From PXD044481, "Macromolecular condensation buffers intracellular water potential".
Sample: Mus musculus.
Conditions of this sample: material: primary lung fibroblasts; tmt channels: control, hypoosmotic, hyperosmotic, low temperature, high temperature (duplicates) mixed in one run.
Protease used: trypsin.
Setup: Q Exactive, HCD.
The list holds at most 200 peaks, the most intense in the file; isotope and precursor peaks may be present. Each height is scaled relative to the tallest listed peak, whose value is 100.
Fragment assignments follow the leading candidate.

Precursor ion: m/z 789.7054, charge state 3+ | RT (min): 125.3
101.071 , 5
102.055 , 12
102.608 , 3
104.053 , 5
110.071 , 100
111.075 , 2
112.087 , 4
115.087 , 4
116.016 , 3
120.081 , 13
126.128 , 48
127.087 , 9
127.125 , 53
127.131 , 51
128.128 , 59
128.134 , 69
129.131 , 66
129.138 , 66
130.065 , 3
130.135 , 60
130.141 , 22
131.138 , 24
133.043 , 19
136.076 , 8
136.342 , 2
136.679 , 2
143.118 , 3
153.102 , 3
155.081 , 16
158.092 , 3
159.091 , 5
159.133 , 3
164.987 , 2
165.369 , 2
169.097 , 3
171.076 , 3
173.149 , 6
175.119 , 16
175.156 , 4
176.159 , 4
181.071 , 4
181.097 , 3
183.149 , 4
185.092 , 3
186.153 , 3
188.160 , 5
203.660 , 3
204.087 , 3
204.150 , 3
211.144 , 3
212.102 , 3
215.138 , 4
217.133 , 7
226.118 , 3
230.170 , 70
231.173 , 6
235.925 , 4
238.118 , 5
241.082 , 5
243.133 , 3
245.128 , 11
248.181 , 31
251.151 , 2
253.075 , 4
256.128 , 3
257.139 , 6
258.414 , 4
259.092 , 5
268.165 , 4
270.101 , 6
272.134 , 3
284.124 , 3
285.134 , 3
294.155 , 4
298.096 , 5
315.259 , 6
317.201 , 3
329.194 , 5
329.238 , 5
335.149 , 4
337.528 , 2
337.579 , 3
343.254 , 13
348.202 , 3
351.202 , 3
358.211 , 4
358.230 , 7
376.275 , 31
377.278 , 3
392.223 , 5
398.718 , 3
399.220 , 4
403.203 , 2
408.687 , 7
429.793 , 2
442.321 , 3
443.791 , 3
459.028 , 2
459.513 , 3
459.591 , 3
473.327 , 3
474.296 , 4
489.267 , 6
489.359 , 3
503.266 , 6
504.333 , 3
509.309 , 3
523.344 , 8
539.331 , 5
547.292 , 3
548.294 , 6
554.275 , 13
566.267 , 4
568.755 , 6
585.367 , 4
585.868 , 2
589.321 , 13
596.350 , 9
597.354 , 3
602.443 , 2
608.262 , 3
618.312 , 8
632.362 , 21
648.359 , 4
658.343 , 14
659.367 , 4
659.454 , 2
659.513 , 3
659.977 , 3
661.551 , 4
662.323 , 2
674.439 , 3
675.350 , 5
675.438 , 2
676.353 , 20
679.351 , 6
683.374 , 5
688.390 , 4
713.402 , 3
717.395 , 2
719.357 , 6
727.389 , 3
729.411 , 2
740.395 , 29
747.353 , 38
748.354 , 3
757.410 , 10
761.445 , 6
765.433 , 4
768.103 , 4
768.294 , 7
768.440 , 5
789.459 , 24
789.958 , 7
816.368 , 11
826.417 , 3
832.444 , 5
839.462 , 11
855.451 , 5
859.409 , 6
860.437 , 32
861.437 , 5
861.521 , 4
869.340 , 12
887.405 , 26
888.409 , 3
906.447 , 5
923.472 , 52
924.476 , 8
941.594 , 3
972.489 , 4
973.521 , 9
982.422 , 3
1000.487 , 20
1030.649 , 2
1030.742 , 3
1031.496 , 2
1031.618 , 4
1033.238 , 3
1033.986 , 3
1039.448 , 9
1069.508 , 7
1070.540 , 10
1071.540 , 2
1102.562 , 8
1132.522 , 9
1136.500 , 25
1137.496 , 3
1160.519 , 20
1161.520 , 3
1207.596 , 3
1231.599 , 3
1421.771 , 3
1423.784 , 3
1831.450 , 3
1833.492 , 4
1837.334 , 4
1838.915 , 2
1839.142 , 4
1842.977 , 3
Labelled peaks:
175.119	y(1) +R
335.149	y(2) +C(+57.02)
608.262	y(4) +C(+57.02)I
768.294	y(5) +C(+57.02)
869.340	y(6) +T
982.422	y(7) +L
1039.448	y(8) +G
1136.500	y(9) +P
568.755	y(9)++
358.230	b(1) +(+229.16)-Q
489.267	b(2) +M
618.312	b(3) +E
747.353	b(4) +E
860.437	b(5) +L
973.521	b(6) +I
1102.562	b(7) +E
1231.599	b(8) +E
158.092	y(1)-NH3
719.357	a(4)
832.444	a(5)
101.071	imm(Q)
102.055	imm(E)
104.053	imm(M)
112.087	imm(R-NH3)
133.043	imm(C(cam))
230.170	intact tag
126.128	reporter ion
127.125	reporter ion
127.131	reporter ion
128.128	reporter ion
128.134	reporter ion
129.131	reporter ion
129.138	reporter ion
130.135	reporter ion
130.141	reporter ion
131.138	reporter ion
231.173	intact tag isotope
748.354	b(4) isotope
861.437	b(5) isotope
1137.496	y(9) isotope
Likeliest peptide: (+229.16)-QMEELIEEPGLTC(+57.02)C(+57.02)IC(+57.02)R (99%)
Theoretical neutral mass: 2366.0942 Da | Explained intensity: 45% | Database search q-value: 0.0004 | Source protein: E3 ubiquitin-protein ligase UBR4 (Ubr4, A2AN08) | Protein's organism: Mus musculus | Precursor neutral mass: 2366.094 Da